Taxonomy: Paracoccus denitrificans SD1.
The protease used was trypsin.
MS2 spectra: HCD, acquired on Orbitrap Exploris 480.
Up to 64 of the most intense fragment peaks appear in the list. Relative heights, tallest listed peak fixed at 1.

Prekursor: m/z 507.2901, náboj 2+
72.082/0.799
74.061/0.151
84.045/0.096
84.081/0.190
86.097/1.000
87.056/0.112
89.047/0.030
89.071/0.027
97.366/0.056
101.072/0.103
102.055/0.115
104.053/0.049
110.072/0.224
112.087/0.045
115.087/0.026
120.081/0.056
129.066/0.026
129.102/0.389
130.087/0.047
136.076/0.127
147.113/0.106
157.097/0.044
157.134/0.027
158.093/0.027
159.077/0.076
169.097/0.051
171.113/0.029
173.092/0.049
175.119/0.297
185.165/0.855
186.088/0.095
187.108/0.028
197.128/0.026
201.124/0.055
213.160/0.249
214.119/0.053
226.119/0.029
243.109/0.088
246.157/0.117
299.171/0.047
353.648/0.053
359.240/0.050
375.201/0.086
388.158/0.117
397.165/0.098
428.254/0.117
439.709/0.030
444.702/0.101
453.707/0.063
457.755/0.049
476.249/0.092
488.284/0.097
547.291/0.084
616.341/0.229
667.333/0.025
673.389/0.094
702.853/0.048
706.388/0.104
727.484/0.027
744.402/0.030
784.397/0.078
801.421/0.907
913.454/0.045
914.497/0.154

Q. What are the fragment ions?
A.
L/I immonium	86.097
y7	801.421
a2	185.165
V immonium	72.082
y1	175.119
b2	213.160
y5	616.341
y8	914.497
y2	246.157
E immonium	102.055
Q immonium	101.072
y4	488.284
E-H2O immonium	84.045
internal-GQ	186.088
y7-NH3	784.397
y3	359.240
y8^2	457.755
internal-LGQ	299.171
R-NH3 immonium	112.087
y6	744.402
internal-LG	171.113
y1-NH3	158.093

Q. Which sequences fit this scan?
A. VLGQQEIAR (confident)

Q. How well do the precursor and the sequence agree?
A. Error in ppm: -0.9 (calculated m/z 507.2905).